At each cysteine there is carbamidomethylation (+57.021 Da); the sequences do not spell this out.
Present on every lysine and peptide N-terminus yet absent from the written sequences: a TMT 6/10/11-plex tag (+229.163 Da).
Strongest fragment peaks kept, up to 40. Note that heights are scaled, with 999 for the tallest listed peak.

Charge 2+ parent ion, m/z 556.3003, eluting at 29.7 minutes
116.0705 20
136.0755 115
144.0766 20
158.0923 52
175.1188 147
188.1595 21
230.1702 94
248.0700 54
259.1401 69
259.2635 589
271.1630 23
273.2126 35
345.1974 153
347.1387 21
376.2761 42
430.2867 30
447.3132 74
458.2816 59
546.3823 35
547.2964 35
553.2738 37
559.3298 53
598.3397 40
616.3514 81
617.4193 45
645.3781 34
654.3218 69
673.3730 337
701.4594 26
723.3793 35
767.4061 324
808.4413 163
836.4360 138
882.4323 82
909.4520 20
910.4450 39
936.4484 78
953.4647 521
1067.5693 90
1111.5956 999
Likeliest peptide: DLTGGYTR
How sure: 0.99
Mods: only the fixed ones | Chemical formula: C45[13C]4H79N12[15N]O16 | Calculated mass: 1110.5872 Da | Intensity explained: 62% | Backbone bonds with an ion: 7 of 7 | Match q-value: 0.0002 | Species: Bacillus subtilis
Ion assignments:
m/z 175.1188: y1
m/z 553.2738: y5
m/z 654.3218: y6
m/z 767.4061: y7
m/z 345.1974: b1
m/z 458.2816: b2
m/z 559.3298: b3
m/z 616.3514: b4
m/z 673.3730: b5
m/z 836.4360: b6
m/z 158.0923: y1-NH3
m/z 259.1401: y2-NH3
m/z 598.3397: b4-H2O
m/z 430.2867: a2
m/z 645.3781: a5
m/z 808.4413: a6
m/z 547.2964: prec-H2O++
m/z 1111.5956: prec
m/z 136.0755: imm Y
m/z 230.1702: whole tag

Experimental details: Organism: Bacillus subtilis PY79. The peptides result from digestion with trypsin. The peptides were measured on Orbitrap Fusion.